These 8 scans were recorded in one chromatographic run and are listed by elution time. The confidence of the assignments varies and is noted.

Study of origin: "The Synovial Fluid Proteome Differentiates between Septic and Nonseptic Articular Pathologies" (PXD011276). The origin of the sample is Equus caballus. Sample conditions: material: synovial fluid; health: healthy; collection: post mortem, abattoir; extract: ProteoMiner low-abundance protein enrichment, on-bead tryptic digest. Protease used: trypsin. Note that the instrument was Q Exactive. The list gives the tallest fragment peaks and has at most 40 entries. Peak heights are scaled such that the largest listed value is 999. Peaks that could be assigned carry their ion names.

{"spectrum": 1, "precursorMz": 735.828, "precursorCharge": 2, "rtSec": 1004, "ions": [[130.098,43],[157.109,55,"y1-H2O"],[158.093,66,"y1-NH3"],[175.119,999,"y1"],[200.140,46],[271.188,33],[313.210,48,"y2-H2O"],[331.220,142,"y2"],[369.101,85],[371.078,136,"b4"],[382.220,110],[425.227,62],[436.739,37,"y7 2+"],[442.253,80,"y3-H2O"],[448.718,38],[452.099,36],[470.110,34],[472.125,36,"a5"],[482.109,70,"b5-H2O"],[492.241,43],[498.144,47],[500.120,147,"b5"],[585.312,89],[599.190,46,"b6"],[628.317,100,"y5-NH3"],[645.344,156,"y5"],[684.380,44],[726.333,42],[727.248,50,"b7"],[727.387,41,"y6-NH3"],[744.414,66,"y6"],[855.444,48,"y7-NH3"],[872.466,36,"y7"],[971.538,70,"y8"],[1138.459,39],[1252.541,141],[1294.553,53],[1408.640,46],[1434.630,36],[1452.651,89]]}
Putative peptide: SGSDEVQVGQERR with an aluminium ion in place of three protons (+23.958 Da); the site is not settled (90%)

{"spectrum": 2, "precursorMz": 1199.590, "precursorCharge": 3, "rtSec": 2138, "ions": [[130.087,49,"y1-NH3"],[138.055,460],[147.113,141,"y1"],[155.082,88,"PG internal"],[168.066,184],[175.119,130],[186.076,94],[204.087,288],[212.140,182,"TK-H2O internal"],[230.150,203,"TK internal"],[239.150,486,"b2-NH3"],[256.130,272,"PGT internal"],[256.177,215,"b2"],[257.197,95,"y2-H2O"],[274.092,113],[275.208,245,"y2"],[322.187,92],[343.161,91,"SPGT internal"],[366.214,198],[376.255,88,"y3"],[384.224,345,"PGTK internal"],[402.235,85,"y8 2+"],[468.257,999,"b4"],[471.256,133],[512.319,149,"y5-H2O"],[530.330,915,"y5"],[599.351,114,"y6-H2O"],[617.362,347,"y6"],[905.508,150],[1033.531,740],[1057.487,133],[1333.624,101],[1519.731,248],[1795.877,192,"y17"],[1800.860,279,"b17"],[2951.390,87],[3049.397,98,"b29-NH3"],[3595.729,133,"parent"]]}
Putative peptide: VRPDSSGHGNTRPINPDWGTFEEVSGSVSPGTKK as its M+1 isotope (90%)
Monoisotopic mass: 3594.7451 Da

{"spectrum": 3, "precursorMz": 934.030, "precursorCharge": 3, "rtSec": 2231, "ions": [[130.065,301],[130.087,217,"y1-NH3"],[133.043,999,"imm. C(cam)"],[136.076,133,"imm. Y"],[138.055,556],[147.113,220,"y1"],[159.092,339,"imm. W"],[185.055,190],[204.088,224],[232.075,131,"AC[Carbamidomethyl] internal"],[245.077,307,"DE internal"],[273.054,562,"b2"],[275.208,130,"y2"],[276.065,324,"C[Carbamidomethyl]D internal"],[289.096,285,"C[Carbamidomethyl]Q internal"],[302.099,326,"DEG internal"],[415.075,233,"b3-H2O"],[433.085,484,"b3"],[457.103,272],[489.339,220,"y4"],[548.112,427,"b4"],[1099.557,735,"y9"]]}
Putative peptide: C[Pyro-carbamidomethyl]EC[Carbamidomethyl]DEGWSGDAC[Carbamidomethyl]QYPTHC[Carbamidomethyl]DLTKK (40%)

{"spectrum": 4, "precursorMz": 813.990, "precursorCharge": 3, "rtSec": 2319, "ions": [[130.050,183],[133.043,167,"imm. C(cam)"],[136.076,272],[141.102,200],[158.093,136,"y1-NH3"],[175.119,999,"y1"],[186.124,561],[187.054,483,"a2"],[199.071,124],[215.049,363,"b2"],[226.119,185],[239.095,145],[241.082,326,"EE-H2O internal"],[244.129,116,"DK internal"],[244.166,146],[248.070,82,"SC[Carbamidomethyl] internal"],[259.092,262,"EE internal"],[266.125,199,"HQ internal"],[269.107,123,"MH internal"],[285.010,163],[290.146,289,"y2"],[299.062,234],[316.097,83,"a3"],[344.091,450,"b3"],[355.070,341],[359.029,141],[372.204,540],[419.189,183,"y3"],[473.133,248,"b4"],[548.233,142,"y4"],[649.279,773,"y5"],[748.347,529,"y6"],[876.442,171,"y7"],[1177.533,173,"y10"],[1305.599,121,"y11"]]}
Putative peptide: C[Pyro-carbamidomethyl]AEESC[Carbamidomethyl]FMHQADDKVTEEDR (75%)

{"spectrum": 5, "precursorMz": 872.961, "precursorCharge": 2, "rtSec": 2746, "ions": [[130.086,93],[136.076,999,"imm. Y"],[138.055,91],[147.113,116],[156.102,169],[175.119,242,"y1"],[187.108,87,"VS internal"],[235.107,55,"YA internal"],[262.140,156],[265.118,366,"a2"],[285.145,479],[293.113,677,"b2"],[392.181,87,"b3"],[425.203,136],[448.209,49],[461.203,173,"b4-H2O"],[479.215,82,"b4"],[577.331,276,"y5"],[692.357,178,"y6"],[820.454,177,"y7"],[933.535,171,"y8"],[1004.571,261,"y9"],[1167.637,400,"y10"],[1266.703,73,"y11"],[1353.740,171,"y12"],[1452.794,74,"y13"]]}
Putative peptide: YEVSVYALKDTLTSR (99%)
Monoisotopic mass: 1743.9043 Da

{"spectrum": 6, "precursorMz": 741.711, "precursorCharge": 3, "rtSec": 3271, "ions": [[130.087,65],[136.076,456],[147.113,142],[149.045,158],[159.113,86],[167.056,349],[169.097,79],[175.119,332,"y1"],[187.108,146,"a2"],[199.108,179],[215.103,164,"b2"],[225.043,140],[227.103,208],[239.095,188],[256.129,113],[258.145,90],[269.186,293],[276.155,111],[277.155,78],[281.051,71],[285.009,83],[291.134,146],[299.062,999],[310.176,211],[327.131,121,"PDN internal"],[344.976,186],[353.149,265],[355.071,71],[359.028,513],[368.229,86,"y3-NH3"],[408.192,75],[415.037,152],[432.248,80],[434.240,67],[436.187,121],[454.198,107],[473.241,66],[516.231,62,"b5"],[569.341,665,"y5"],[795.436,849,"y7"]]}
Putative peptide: VDVSDPDNSLSVSIPEPSPLR (90%)
Monoisotopic mass: 2222.1067 Da

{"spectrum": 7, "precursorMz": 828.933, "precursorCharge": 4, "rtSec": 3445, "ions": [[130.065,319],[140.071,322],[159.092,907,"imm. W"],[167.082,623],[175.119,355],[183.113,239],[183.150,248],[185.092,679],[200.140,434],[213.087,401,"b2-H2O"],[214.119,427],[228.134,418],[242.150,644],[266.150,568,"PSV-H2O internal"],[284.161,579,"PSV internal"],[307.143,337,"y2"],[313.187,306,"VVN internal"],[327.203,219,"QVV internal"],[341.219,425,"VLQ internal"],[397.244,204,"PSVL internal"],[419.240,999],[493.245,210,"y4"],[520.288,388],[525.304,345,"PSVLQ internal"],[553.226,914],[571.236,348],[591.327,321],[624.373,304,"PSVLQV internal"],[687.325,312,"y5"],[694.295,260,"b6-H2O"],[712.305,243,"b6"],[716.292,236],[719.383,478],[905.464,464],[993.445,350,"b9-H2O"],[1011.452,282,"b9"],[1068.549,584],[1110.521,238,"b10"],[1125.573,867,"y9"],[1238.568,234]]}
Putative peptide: ETWTGHIGEVQPSVLQVVNLPIVEH[Carbamidomethyl]SVC[Carbamidomethyl]K (40%)

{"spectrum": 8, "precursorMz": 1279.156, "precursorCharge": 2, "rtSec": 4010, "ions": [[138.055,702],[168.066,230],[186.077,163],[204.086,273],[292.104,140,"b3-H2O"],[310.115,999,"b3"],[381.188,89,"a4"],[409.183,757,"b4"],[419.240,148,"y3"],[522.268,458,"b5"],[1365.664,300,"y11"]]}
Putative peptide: DGHVILQLDSIPSNEFLC[Carbamidomethyl]VPFR as its M+1 isotope (60%)